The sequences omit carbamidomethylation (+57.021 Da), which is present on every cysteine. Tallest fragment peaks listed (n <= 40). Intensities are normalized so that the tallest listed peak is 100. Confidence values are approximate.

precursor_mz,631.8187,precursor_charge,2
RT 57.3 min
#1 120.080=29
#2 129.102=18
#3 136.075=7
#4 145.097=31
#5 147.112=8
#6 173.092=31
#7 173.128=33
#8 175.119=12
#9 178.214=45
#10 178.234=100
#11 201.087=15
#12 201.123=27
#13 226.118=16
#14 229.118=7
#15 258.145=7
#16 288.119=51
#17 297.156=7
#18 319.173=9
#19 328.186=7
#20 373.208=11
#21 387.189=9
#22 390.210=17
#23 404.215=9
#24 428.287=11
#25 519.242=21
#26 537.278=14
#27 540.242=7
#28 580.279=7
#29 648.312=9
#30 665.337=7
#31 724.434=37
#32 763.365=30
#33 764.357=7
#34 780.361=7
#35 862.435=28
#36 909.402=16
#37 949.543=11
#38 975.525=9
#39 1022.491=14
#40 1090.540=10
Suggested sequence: TADIVMIDQEK (prob. 70%); TADIVMLDQEK (prob. 25%)
The sequence fits with Ile and with Leu.
Annotation (best match): 288.119: b_3, 173.092: b_2, 145.097: a_2, 763.365: y_6, 862.435: y_7, 519.242: y_4, 129.102: y_1-H2O, 1090.540: y_9, 387.189: y_3-NH3, 404.215: y_3, 975.525: y_8, 147.112: y_1, 258.145: y_2-H2O, 328.186: internal DIV

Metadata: Sample: Arabidopsis thaliana. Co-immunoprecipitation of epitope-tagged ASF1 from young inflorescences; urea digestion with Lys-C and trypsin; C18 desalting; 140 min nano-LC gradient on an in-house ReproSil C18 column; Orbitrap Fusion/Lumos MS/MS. Sample details: strain: Col-0; method: IP-MS, 140 min gradient, Orbitrap. Digestion was done with trypsin. Peptides were fragmented with HCD.